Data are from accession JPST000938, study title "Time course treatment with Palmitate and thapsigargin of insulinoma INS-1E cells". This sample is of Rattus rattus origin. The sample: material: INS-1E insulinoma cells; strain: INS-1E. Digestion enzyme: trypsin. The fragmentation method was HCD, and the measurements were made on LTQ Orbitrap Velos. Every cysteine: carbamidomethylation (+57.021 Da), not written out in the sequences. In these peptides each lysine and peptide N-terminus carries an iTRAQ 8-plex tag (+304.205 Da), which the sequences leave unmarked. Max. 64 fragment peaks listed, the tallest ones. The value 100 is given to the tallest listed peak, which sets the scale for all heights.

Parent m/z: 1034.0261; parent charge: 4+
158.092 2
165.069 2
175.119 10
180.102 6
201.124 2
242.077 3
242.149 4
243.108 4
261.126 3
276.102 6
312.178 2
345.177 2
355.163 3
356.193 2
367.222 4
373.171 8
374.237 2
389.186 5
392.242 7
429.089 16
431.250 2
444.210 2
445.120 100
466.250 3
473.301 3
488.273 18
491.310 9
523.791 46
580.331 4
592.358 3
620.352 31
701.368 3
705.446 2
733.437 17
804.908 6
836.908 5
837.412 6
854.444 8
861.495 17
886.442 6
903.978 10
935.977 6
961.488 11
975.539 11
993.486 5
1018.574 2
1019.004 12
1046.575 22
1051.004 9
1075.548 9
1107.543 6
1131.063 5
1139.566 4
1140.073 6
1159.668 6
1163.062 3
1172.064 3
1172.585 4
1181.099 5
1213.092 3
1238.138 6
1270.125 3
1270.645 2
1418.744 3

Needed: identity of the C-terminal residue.
Arginine (R)

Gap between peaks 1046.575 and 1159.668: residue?
The gap equals 113.093 and corresponds to leucine or isoleucine (L/I), which has a residue mass of 113.084.

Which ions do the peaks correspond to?
620.352 [b3], 1046.575 [b7], 733.437 [b4], 861.495 [b5], 1019.004 [y19-CH4SO²⁺], 961.488 [y18-CH4SO²⁺], 975.539 [b6], 175.119 [y1], 903.978 [y17-CH4SO²⁺], 1075.548 [y20-CH4SO²⁺], 1051.004 [y19²⁺], 491.310 [b2], 373.171 [internal-LGSD], 854.444 [y16-CH4SO²⁺], 392.242 [b1], 886.442 [y16²⁺], 1159.668 [b8], 935.977 [y17²⁺], 837.412 [y15²⁺ 13C], 804.908 [y15-CH4SO²⁺], 1107.543 [y20²⁺], 389.186 [internal-IM(+15.99)Q], 993.486 [y18²⁺], 836.908 [y15²⁺], 242.149 [internal-ALG], 1163.062 [y21-NH3²⁺], 1418.744 [b11], 466.250 [y4-CH4SO], 473.301 [b2-H2O], 592.358 [a3], 312.178 [y2], 356.193 [internal-IQN], 158.092 [y1-NH3], 705.446 [a4], 1018.574 [a7], 444.210 [y7²⁺]

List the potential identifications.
{"SVEIQNALGSDIIM(+15.99)QLDDVVSSTVTGPRVEEAM(+15.99)HR": "firm"}